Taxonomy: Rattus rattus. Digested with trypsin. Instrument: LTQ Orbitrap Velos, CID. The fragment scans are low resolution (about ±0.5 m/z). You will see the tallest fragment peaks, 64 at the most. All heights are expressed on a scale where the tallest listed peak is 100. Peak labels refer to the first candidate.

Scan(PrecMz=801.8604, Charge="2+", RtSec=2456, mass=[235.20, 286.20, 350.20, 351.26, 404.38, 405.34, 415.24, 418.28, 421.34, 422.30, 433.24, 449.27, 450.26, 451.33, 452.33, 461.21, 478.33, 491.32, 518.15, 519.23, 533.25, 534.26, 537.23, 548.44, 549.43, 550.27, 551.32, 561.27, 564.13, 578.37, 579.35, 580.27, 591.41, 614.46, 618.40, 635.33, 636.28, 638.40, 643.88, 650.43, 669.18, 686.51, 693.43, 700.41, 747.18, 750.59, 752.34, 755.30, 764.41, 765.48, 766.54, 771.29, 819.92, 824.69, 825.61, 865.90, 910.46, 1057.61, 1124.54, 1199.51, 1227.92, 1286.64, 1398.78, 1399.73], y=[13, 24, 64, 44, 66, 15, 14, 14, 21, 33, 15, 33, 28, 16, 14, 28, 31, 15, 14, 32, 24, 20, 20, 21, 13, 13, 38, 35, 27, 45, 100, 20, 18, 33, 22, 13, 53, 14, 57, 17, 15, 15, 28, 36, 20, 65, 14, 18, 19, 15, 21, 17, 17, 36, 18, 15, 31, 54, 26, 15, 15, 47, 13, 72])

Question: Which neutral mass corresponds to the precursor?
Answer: Take the m/z, subtract 1.00728, multiply what remains by 2, and you get 1601.706 Da.

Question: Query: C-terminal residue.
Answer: G, that is, glycine.

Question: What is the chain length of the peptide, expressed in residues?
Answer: 11 residues long.

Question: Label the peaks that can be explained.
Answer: {"404.38": "b1", "405.34": "b1 M+1", "415.24": "y4-NH3", "693.43": "y6", "750.59": "b4", "910.46": "b5", "1057.61": "b6", "1199.51": "y10", "1286.64": "b8", "1399.73": "b9"}

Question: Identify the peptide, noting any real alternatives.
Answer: [iTRAQ8plex]-VC[Carbamidomethyl]DAC[Carbamidomethyl]FNDLQG
Match probability: 99%

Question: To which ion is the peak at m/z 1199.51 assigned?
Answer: At m/z 1199.51 the ion is y10, which denotes the last 10 residues (CDACFNDLQG), charge 1+.

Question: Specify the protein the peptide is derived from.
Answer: Early endosome antigen 1 (Eea1, A0A8I6AIN6, Rattus norvegicus), residues 1548 to 1558.

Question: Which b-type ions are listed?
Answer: b1, b4, b5, b6, b8 and b9.

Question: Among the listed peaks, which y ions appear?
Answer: y6 and y10.